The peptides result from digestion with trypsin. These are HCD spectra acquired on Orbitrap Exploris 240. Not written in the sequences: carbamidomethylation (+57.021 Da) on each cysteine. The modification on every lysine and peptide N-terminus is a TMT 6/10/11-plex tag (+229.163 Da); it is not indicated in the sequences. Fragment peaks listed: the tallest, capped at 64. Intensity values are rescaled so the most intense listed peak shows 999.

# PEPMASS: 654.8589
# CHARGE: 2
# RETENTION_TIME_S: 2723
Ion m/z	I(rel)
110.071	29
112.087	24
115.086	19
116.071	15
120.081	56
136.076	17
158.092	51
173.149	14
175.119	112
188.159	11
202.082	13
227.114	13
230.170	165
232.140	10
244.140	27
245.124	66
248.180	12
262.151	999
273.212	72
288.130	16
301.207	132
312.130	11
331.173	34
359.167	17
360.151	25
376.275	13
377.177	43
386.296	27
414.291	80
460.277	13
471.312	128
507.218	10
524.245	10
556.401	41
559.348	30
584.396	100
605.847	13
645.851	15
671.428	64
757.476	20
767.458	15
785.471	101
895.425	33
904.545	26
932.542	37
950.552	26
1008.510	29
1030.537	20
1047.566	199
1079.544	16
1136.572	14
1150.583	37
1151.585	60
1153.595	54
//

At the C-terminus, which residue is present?
R, arginine.

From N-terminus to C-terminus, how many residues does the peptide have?
It contains 10 residues.

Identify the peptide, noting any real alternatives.
1. ALGLSNFN[+0.9840]SR	99%

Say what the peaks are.
112.087: imm R-NH3
120.081: imm F
158.092: y1-NH3
175.119: y1
202.082: internal SN
230.170: tag ion
244.140: y2-H2O
245.124: y2-NH3
262.151: y2
273.212: a1
301.207: b1
359.167: y3-H2O
360.151: y3-NH3
377.177: y3
386.296: a2
414.291: b2
471.312: b3
507.218: y4-NH3
524.245: y4
556.401: a4
584.396: b4
645.851: precursor-H2O++
671.428: b5
757.476: a6
767.458: b6-H2O
785.471: b6
895.425: y8
904.545: a7
932.542: b7
1008.510: y9
1030.537: b8-NH3
1047.566: b8

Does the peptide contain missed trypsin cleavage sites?
It has none.